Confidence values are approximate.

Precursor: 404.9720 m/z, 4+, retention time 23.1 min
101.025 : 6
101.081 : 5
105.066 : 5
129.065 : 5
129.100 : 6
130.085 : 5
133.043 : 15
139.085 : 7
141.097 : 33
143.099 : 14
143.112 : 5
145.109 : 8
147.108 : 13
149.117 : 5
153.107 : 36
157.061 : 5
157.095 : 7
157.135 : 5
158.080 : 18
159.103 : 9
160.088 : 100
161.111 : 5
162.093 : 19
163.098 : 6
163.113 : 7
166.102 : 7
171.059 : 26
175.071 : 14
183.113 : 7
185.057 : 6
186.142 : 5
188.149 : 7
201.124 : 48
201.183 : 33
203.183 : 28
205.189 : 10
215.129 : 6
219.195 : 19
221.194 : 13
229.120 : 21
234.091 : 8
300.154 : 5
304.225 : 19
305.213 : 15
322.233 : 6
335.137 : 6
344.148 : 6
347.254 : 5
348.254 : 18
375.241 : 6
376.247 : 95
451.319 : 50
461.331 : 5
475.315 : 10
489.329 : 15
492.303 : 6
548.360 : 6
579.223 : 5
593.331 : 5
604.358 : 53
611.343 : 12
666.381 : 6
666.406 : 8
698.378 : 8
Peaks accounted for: 451.319 is y1 +K[iTRAQ8plex], 611.343 is y2 +C[Carbamidomethyl], 698.378 is y3 +S, 376.247 is b1 +[iTRAQ8plex]-A, 489.329 is b2 +L, 604.358 is b3 +D, 593.331 is y2-H2O, 348.254 is a1, 461.331 is a2, 133.043 is imm. C(cam), 305.213 is cleaved tag
What it could be:
* [iTRAQ8plex]-ALDLDSSC[Carbamidomethyl]K[iTRAQ8plex] - 99%
Mods: an iTRAQ 8-plex tag on the N-terminus, carbamidomethylation on C8 and an iTRAQ 8-plex tag on K9 | Monoisotopic mass: 1615.8701 Da | Bonds covered: 6 of 8 | Species: Mus musculus | Measured neutral mass: 1615.859 Da

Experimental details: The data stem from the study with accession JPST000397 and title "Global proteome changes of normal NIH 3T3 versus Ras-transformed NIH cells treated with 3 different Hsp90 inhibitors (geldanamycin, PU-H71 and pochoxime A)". Source organism: Mus musculus. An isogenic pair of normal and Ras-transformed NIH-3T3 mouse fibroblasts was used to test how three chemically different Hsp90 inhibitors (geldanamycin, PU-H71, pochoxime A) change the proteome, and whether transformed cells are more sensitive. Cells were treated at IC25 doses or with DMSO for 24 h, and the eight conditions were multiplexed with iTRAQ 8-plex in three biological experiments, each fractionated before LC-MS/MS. Recorded for this sample: material: cultured fibroblast cells; time: 24 h treatment; medium: DMEM with 10% fetal bovine serum; mixed in run: normal NIH-3T3 and Ras-transformed NIH-3T3 cells treated with vehicle (DMSO), geldanamycin, PU-H71 or pochoxime A. Digestion was done with trypsin. The peptides were measured on TripleTOF 5600.